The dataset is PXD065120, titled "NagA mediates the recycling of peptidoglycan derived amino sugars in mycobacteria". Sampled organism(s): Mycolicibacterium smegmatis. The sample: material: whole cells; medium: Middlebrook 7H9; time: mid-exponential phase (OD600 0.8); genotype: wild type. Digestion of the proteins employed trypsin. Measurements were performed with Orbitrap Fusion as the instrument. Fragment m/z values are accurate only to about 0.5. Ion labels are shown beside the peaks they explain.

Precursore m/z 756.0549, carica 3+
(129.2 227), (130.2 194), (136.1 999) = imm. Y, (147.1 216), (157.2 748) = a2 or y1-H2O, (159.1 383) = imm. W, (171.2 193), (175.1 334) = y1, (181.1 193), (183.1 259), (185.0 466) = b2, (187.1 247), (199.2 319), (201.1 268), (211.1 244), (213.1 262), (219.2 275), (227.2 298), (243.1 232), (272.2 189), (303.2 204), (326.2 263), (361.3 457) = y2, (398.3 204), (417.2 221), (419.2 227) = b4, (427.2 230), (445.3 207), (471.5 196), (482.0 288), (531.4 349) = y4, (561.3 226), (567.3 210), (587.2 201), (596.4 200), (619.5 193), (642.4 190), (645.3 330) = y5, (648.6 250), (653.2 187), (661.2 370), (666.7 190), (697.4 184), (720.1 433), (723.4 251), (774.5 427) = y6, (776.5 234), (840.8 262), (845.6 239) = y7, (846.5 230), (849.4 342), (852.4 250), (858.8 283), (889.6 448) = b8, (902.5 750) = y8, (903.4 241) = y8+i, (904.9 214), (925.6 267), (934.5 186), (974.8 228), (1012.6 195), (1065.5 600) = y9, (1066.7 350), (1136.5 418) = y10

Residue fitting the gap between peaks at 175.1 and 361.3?
They sit 186.2 apart, and that matches tryptophan (W) (residue mass 186.1).

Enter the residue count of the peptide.
20 residues.

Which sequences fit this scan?
1. ALYAEVLEQLAYGAENAVWR | 98%

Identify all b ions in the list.
b2, b4 and b8.

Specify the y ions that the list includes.
y1, y2, y4, y5, y6, y7, y8, y9 and y10.

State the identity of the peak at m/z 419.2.
Assignment for m/z 419.2: b4, i.e. the first 4 residues (ALYA), charge 1+.

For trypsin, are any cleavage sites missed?
No missed cleavages.